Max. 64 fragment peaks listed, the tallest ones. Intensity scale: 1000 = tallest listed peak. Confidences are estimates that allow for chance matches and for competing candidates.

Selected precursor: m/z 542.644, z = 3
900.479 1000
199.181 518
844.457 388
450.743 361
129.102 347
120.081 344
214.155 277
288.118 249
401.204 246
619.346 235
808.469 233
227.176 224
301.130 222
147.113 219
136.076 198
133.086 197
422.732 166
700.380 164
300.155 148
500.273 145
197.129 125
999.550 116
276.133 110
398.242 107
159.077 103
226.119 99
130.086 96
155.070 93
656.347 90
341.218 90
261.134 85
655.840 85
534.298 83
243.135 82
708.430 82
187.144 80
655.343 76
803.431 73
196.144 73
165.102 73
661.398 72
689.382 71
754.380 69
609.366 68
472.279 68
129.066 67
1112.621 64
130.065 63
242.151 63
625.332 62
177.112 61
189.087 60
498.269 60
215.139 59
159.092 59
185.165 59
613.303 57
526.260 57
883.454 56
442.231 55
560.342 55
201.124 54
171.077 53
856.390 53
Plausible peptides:
1. LLTGELVPNEGKVEK 0.99
Share of listed intensity explained: 49% | Protein match: [NU+] prion formation protein 1 (NEW1, Q08972) | Neutral mass: 1624.910 Da
What each peak is:
900.48,y8
199.18,a2
450.74,y8²⁺
129.10,y1-H2O
288.12,TGE internal
401.20,LTGE internal
227.18,b2
147.11,y1
700.38,y13²⁺
300.16,GEL internal
500.27,y9²⁺
999.55,y9
130.09,y1-NH3
708.43,b7-H2O
803.43,y7
689.38,y6
609.37,b6-H2O
1112.62,y10
625.33,PNEGKV internal
526.26,PNEGK internal
883.45,y8-NH3
442.23,y8-NH3²⁺
560.34,y5

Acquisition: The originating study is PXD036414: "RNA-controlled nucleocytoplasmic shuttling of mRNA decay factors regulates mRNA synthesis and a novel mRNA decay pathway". This sample is of Saccharomyces cerevisiae origin. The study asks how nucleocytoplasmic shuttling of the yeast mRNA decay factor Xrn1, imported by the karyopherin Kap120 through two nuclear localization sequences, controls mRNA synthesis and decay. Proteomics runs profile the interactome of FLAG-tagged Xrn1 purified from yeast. Recorded for this sample: treatment: anti-FLAG pull-down (bait Xrn1-FLAG); extract: SDS-PAGE in-gel tryptic digest. Protease: trypsin. Instrument used: Q Exactive. Fragmentation used: HCD.